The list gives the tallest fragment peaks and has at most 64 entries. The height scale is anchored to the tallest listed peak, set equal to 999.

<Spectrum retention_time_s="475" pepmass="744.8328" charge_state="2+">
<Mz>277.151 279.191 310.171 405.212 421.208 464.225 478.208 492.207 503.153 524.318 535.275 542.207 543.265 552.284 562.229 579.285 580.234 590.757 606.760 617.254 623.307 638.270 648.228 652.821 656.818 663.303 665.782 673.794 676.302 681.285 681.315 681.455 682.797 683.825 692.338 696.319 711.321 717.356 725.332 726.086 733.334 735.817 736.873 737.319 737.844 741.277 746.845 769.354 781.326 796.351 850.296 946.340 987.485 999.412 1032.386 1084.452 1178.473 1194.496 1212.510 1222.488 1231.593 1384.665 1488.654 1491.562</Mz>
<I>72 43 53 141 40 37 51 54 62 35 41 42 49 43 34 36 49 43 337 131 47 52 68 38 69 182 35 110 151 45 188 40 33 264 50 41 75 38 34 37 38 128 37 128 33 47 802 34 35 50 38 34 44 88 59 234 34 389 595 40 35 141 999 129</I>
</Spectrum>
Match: YLQSSNDDQQYK, probability 0.99
Cleavages seen: 7 of 11; Protein's organism: Saccharomyces cerevisiae; Order not shown by the fragments: D8-Q10, Y11-K12
Peak identities: [(277.15, "b2"), (310.17, "y2"), (405.21, "b3"), (421.21, "y3-NH3"), (579.29, "b5"), (606.76, "y10²⁺"), (663.30, "y11²⁺"), (676.30, "b6-NH3"), (681.32, "y5"), (735.82, "precursor-H2O²⁺"), (796.35, "y6"), (1084.45, "y9"), (1194.50, "y10-H2O"), (1212.51, "y10"), (1488.65, "precursor")]

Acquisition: The specimen is from Saccharomyces cerevisiae. The proteins had been digested by trypsin. Instrument used: timsTOF Pro.